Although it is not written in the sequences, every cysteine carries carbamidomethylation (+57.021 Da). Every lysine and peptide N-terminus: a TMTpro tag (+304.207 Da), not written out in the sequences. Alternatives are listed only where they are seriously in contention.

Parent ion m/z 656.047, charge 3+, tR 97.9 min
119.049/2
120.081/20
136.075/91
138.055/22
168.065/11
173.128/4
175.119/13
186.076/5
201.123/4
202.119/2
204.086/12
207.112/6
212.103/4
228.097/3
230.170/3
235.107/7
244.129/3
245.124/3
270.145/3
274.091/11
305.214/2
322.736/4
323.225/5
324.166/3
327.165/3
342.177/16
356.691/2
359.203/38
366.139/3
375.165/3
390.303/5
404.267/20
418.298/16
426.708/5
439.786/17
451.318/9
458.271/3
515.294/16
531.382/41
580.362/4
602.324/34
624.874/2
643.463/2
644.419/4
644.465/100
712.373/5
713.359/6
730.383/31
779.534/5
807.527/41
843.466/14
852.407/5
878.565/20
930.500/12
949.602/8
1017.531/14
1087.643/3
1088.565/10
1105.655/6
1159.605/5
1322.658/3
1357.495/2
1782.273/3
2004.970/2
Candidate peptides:
1) LLIYAASSLQSGVPSR (99%)
Calculated monoisotopic mass: 1965.1220 Da | Explained intensity: 75% | Bonds covered: 14 of 15 | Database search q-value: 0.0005 | Precursor neutral mass: 1965.119 Da | Order taken from the database: P14-S15
Fragment ions: 136.075 imm Y | 173.128 int SL-CO | 175.119 y1 | 201.123 int SL | 207.112 int YA-CO | 235.107 int YA | 244.129 int SGV | 245.124 y2-NH3 | 305.214 intact tag | 342.177 y3-NH3 | 356.691 y7-H2O²⁺ | 359.203 y3 | 390.303 a1 | 418.298 b1 | 458.271 y4 | 515.294 y5 | 531.382 b2 | 602.324 y6 | 644.465 b3 | 712.373 y7-H2O | 713.359 y7-NH3 | 730.383 y7 | 779.534 a4 | 807.527 b4 | 843.466 y8 | 878.565 b5 | 930.500 y9 | 949.602 b6 | 1017.531 y10 | 1088.565 y11 | 1105.655 b8-H2O | 1159.605 y12 | 1322.658 y13

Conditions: The sample derives from Homo sapiens. The protease here was trypsin. Setup: Orbitrap Exploris 480, HCD.